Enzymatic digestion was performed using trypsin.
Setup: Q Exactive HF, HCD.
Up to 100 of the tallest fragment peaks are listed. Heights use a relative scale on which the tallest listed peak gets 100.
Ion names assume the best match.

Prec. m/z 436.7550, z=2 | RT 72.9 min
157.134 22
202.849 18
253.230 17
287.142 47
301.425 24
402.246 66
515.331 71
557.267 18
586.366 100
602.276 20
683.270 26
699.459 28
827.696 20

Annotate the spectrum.
287.142 (b(2)) | 402.246 (y(3)) | 515.331 (y(4)) | 586.366 (y(5))

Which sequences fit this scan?
[+42.0106]-MLALINR
Est. probability: 99%
Not ruled out: none in contention

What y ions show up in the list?
y3, y4 and y5.